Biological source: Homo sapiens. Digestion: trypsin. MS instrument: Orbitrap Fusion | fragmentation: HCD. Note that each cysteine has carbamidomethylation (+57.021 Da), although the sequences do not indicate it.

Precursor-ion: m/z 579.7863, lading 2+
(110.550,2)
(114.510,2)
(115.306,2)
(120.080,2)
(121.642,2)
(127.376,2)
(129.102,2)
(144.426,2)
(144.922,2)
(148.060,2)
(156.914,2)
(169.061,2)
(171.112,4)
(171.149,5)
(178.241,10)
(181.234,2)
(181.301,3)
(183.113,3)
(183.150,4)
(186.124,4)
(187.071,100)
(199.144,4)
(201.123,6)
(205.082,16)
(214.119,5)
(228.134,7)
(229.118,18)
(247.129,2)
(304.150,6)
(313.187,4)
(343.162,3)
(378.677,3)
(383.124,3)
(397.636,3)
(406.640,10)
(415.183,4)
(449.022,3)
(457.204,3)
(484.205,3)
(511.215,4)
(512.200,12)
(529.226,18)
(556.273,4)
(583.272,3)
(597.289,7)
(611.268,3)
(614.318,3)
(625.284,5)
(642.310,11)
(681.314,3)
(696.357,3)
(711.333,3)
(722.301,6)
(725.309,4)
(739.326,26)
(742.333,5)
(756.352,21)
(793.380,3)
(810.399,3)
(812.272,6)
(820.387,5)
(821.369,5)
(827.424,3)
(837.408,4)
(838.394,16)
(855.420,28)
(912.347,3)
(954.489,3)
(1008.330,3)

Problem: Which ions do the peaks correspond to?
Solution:
ion	m/z
y2 +EG	205.082
y3 +V	304.150
b2 +LG	171.112
b4 +ED	415.183
b5 +N	529.226
b6 +I	642.310
b7 +N	756.352
b8 +V	855.420
b9 +V	954.489
y2-H2O	187.071
b5-H2O	511.215
b5-NH3	512.200
b6-NH3	625.284
b7-NH3	739.326
b8-H2O	837.408
b8-NH3	838.394
a6	614.318
a8	827.424
internal-VV-CO	171.149
internal-NV-CO	186.124
internal-VV	199.144
internal-VE-CO	201.123
internal-NV	214.119
internal-NI	228.134
internal-VE	229.118
internal-NVV	313.187
internal-DNI	343.162
internal-DNIN	457.204

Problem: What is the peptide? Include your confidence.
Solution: LGEDNINVVEG, probability 99%